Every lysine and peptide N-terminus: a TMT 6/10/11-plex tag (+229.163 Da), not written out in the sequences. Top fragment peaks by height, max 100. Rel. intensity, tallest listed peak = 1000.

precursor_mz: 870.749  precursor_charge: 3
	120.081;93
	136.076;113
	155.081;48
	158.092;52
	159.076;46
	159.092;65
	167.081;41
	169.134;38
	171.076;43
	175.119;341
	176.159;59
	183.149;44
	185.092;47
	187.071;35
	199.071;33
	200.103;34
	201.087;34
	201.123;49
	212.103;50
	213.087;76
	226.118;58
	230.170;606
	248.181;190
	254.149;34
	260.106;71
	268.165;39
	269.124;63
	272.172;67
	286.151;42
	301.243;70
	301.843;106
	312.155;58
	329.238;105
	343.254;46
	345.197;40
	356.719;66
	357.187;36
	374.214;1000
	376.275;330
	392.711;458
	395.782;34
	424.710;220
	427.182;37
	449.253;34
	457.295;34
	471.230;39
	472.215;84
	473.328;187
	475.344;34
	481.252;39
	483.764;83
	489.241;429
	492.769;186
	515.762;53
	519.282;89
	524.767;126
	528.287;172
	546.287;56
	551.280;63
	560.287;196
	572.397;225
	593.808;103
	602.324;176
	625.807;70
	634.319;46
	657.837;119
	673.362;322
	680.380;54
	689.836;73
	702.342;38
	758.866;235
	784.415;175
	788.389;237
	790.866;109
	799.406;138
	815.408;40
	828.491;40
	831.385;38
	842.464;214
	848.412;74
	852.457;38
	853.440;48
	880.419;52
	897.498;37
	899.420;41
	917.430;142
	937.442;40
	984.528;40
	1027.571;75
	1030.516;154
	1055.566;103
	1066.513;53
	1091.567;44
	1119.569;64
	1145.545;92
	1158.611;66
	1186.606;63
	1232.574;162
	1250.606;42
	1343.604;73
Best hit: RM(ox)EADISAMQSDLEDAIN(deam)AQR
How sure: 99%
Also possible: none found
Mods: oxidation on M2 and deamidation on N18; Chemical formula: C102[13C]4H177N30[15N]O41S2; Calculated monoisotopic mass: 2609.2264 Da; Share of listed intensity explained: 54%; Bond coverage: 15 of 20; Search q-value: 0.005; From protein: Paramyosin (A0A286QYA2); Stretches of unproven order: R1-D5, A19-Q20
Fragment assignments:
mz,ion
158.092,y1-NH3
159.076,int(SA)
175.119,y1
187.071,int(AD)
200.103,int(AQ)
201.087,int(EA)
201.123,int(IS)
230.170,tag ion
260.106,int(MQ)
286.151,y2-NH3
357.187,y3-NH3
374.214,y3
424.710,b5(2+)
471.230,y4-H2O
472.215,y4-NH3
481.252,b6(2+)
489.241,y4
515.762,y9(2+)
524.767,b7(2+)
551.280,b8-H2O(2+)
560.287,b8(2+)
602.324,y5
625.807,b9(2+)
673.362,y6
689.836,b10(2+)
784.415,b5-CH4SO
788.389,y7
790.866,b12(2+)
831.385,b5-NH3
848.412,b5
897.498,b6-CH4SO
899.420,y8-H2O
917.430,y8
984.528,b7-CH4SO
1030.516,y9
1055.566,b8-CH4SO
1091.567,a8
1119.569,b8
1145.545,y10
1186.606,b9-CH4SO
1232.574,y11
1250.606,b9
1343.604,y12-NH3

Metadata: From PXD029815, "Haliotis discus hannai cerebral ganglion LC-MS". Sample from Haliotis discus hannai. Recorded for this sample: run type: fraction series; material: cerebral ganglion; time of day: 00:00 (group D) and 12:00 (group L) mixed in TMT set. Digested with trypsin. Instrument = LTQ FT; fragmentation = HCD.